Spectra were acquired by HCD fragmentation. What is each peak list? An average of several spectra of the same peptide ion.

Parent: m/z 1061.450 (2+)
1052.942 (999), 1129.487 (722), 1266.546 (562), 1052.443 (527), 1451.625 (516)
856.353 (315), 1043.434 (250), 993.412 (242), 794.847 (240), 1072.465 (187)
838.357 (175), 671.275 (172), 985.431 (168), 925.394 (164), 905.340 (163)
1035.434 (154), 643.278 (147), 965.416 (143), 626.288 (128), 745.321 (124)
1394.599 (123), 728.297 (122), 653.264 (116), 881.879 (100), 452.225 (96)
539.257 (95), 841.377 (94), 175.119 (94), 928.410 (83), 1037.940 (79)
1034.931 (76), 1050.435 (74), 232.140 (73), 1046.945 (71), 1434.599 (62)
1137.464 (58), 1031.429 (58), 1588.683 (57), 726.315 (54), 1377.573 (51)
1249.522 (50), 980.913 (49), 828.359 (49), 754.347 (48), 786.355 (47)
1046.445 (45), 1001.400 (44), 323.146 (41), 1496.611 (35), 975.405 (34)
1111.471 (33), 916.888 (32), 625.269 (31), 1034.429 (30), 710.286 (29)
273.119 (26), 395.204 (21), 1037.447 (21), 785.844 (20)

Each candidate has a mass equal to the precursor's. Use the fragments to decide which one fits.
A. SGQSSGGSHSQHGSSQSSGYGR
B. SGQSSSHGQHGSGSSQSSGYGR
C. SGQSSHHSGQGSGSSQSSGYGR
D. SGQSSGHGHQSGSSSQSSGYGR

B, which is SGQSSSHGQHGSGSSQSSGYGR. Count of matched b and y ions: 16 for A, 29 for B, 20 for C and 16 for D.

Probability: 99%
Annotated peaks:
y1+: 175.119
y2+: 232.140
b3+: 273.119
internal-HGQ: 323.146
y3+: 395.204
y4+: 452.225
y5+: 539.257
y13-NH3++: 625.269
y6+: 626.288
a7+: 643.278
b7-H2O+: 653.264
b7+: 671.275
b8-H2O+: 710.286
y15++: 726.315
b8+: 728.297
y7+: 754.347
y16-H2O++: 785.844
y16++: 794.847
a9+: 828.359
y17++: 838.357
y8+: 841.377
b9+: 856.353
y18++: 881.879
y19-NH3++: 916.888
y19++: 925.394
y9+: 928.410
a10+: 965.416
b10-H2O+: 975.405
y20-NH3++: 980.913
y10+: 985.431
b10+: 993.412
b11+: 1050.435
prec-H2O++: 1052.443
prec-NH3++: 1052.942
y11+: 1072.465
y12-H2O+: 1111.471
y12+: 1129.487
b12+: 1137.464
y13-NH3+: 1249.522
y13+: 1266.546
y14-NH3+: 1377.573
y14+: 1394.599
y15-NH3+: 1434.599
y15+: 1451.625
b16+: 1496.611
y16+: 1588.683